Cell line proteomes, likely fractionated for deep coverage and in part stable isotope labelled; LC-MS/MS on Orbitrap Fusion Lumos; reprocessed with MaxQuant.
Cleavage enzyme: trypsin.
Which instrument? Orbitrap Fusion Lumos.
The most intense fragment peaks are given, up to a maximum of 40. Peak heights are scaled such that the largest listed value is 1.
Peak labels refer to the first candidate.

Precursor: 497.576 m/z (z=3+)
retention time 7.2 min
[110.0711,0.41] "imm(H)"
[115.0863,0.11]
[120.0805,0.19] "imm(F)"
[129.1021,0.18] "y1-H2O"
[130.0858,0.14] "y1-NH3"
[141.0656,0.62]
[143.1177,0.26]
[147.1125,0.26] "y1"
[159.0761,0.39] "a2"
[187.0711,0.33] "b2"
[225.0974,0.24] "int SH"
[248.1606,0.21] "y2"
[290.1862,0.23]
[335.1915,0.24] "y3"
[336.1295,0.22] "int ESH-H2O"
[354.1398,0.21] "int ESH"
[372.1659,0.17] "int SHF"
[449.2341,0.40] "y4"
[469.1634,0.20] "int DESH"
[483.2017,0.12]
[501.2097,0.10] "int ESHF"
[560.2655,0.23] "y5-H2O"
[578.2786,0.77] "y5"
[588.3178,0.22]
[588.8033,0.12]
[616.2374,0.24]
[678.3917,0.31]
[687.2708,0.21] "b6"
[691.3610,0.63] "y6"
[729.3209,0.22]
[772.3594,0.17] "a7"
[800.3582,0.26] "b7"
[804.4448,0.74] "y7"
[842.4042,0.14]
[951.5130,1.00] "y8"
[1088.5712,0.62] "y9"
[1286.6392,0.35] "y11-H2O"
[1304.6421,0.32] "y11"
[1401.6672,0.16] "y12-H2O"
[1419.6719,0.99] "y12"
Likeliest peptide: ADESHFLIENSTK (0.99)
Elemental formula: C64H99N17O24; Intensity explained: 80%; Measured neutral mass: 1489.706 Da; Order not shown by the fragments: E3-S4